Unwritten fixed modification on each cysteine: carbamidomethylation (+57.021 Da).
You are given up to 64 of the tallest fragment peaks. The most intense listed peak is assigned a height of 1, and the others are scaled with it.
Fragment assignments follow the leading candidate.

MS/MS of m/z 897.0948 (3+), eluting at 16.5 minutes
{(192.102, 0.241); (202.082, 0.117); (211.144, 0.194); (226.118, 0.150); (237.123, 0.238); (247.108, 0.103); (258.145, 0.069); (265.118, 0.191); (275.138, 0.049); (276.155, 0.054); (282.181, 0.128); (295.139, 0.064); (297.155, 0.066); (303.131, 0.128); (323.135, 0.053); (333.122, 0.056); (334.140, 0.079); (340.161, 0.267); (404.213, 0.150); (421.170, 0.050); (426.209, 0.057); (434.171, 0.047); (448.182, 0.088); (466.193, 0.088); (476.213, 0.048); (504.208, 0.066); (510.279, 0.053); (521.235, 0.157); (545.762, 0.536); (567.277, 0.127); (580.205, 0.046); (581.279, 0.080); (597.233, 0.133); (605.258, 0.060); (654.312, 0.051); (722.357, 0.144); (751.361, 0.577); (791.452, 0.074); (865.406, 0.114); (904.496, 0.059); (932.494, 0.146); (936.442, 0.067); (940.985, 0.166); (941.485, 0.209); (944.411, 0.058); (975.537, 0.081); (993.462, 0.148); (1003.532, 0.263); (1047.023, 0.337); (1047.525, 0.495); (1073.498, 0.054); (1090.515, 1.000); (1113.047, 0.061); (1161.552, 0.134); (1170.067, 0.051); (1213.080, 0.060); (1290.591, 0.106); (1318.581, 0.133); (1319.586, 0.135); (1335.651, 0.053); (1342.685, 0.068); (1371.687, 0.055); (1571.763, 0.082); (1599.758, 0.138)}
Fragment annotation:
1090.515 y11
751.361 y7
545.762 y11++
1047.525 y22++ iso1
1047.023 y22++
340.161 internal-PGAN
237.123 a2
941.485 y20++ iso1
211.144 internal-PL
265.118 b2
940.985 y20++
404.213 y4
226.118 internal-PAG
993.462 y10
1599.758 b16
1319.586 b13 iso1
1161.552 y12
1318.581 b13
597.233 b5
282.181 internal-APL
303.131 internal-TSN
567.277 y5
202.082 internal-SN
865.406 y8
1290.591 a13
247.108 b2-H2O
466.193 b4
448.182 b4-H2O
1571.763 a16
581.279 y12++
334.140 b3-H2O
258.145 y2-H2O
936.442 y9
297.155 internal-PAGA
1213.080 y25++
605.258 internal-PSYGAE
426.209 internal-PDGR
333.122 internal-SNM
1371.687 y14
276.155 y2
1073.498 y11-NH3
654.312 y6
421.170 internal-YGAE
275.138 y5-H2O++
476.213 internal-PSYGA
434.171 internal-TSNM
580.205 b5-NH3
Peptide call: YTSNMPDGRPAGAPLAPGANPSYGAEK
Posterior probability: 0.99
Cleavages seen: 15 of 26 | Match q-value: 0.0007 | Order taken from the database: Y1-T2, S3-N4, P6-D7, G8-A13, P14-L15, G24-A25, E26-K27

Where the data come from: The protein sample was treated with trypsin for digestion. Setup: Q Exactive, HCD.